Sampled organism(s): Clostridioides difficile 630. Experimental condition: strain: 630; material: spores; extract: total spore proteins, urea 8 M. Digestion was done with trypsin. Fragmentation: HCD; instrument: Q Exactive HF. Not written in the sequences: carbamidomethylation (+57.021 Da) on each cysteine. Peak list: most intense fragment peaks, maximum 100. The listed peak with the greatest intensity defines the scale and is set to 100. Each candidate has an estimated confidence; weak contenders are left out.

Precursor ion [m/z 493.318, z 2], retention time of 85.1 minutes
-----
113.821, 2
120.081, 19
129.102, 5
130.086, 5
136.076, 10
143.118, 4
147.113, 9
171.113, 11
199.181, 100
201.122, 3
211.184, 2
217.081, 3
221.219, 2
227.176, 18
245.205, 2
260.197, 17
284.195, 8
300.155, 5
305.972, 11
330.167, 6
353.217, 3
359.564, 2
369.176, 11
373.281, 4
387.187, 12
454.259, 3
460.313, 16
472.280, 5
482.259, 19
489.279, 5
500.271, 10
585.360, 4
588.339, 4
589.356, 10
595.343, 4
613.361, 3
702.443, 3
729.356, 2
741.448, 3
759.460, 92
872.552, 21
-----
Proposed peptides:
1) LLGLESIIK: confident
PTMs: none; Elemental formula: C46H84N10O13; Bond coverage: 8 of 8; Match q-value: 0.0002; Protein match: Carboxy-terminal protease (CD630_34550, Q180V3); Organism: Clostridioides difficile; Stretches of unproven order: none
Identified fragments:
| m/z | ion |
|---|---|
| 129.102 | y1-18 |
| 130.086 | y1-17 |
| 143.118 | LG-28 internal |
| 147.113 | y1 |
| 171.113 | LG internal |
| 199.181 | a2 |
| 201.122 | SI internal |
| 217.081 | ES internal |
| 227.176 | b2 |
| 260.197 | y2 |
| 284.195 | b3 |
| 300.155 | GLE internal |
| 330.167 | LES internal |
| 373.281 | y3 |
| 387.187 | GLES internal |
| 460.313 | y4 |
| 585.360 | a6 |
| 589.356 | y5 |
| 595.343 | b6-18 |
| 613.361 | b6 |
| 702.443 | y6 |
| 741.448 | y7-18 |
| 759.460 | y7 |
| 872.552 | y8 |